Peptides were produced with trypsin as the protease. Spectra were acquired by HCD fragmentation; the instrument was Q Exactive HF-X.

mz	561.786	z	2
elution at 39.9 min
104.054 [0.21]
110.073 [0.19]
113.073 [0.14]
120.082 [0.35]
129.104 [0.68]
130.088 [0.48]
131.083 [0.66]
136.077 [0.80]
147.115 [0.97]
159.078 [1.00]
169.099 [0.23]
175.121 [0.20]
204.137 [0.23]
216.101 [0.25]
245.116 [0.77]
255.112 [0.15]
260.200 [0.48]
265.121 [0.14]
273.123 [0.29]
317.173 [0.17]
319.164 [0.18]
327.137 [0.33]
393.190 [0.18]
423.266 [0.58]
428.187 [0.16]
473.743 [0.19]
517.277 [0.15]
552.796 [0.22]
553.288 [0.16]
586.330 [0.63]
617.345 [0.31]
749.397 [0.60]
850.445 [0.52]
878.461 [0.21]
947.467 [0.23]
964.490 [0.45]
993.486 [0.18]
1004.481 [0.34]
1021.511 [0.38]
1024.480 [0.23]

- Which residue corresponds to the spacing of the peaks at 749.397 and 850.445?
  Gap 101.048: threonine (T), residue mass 101.048.

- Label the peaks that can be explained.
  147.115 (y1 +K), 260.200 (y2 +L), 423.266 (y3 +Y), 586.330 (y4 +Y), 749.397 (y5 +Y), 850.445 (y6 +T), 964.490 (y7 +N), 1021.511 (y8 +G), 159.078 (b2 +TG), 273.123 (b3 +N), 129.104 (y1-H2O), 130.088 (y1-NH3), 947.467 (y7-NH3), 473.743 (y7-H2O 2+), 1004.481 (y8-NH3), 255.112 (b3-H2O), 131.083 (a2), 216.101 (internal NT), 265.121 (internal TY), 327.137 (internal YY), 428.187 (internal TYY), 136.077 (imm. Y)

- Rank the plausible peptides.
  TGNTYYYLK (high)